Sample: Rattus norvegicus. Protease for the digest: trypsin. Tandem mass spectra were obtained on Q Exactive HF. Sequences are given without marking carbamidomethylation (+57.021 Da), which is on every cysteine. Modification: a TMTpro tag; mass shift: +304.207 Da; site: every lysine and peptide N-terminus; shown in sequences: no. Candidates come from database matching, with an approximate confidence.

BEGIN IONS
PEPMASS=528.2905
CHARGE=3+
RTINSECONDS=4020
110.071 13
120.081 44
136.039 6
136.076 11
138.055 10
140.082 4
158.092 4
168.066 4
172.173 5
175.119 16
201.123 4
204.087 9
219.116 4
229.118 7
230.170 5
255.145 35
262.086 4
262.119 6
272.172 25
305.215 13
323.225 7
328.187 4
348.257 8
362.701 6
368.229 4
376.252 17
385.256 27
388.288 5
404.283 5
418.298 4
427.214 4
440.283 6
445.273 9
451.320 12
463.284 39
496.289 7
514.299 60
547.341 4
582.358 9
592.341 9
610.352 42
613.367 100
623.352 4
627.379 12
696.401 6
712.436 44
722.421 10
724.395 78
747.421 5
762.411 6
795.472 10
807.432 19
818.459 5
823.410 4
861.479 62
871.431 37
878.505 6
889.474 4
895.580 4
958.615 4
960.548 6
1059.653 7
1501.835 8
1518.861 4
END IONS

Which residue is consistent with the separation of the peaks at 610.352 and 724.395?
It works out to 114.043, which fits asparagine (N) (residue mass 114.043).

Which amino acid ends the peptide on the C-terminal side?
It is arginine (R).

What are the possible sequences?
ASFNM[+15.9949]VVEIPR
Estimated confidence: 99%
Also possible: none in contention

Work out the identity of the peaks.
120.081: imm. F, 158.092: y1-NH3, 175.119: y1, 201.123: internal VE-CO, 229.118: internal VE, 255.145: y2-NH3, 262.086: internal NM[+15.9949], 262.119: internal FN, 272.172: y2, 305.215: whole tag, 328.187: internal VVE, 348.257: a1, 368.229: y3-NH3, 376.252: b1, 385.256: y3, 445.273: b2-H2O, 463.284: b2, 496.289: y4-H2O, 514.299: y4, 582.358: a3, 592.341: b3-H2O, 610.352: b3, 613.367: y5, 696.401: a4, 712.436: y6, 724.395: b4, 795.472: y7-CH4SO, 807.432: b5-CH4SO, 871.431: b5

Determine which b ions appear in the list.
b1, b2, b3, b4 and b5.

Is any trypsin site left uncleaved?
Missed sites: 0.